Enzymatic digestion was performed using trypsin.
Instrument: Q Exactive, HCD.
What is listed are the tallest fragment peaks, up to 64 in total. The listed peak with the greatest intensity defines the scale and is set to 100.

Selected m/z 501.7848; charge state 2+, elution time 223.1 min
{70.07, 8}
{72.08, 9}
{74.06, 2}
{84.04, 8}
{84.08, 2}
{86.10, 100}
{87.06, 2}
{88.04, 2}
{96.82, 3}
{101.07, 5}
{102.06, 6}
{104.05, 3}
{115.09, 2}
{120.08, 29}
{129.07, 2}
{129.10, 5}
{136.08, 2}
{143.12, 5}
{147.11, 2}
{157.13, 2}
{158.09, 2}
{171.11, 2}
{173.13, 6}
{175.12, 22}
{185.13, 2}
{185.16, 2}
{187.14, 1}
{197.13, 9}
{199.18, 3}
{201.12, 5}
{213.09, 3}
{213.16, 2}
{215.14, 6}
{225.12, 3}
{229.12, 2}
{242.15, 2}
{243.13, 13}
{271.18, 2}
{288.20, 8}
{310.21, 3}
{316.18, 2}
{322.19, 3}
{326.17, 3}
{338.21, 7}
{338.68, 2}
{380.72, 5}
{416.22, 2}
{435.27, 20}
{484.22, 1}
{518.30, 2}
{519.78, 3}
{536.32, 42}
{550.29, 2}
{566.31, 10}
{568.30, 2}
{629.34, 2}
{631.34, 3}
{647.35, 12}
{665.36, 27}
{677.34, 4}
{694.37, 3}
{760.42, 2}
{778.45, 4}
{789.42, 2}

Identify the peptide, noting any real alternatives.
[-17.0265]-QLLETFLR [0.99]

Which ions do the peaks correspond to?
74.06 -> imm T; 84.04 -> a1; 86.10 -> imm L/I; 101.07 -> imm Q; 102.06 -> imm E; 120.08 -> imm F; 158.09 -> y1-17; 175.12 -> y1; 197.13 -> a2; 215.14 -> LE-28 internal; 225.12 -> b2; 243.13 -> LE internal; 271.18 -> y2-17; 288.20 -> y2; 310.21 -> a3; 338.21 -> b3; 380.72 -> y6-18(2+); 435.27 -> y3; 518.30 -> y4-18; 536.32 -> y4; 550.29 -> b5-18; 568.30 -> b5; 647.35 -> y5-18; 665.36 -> y5; 778.45 -> y6

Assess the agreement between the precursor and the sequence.
Theoretical m/z = 501.7846, thus error = +0.5 ppm.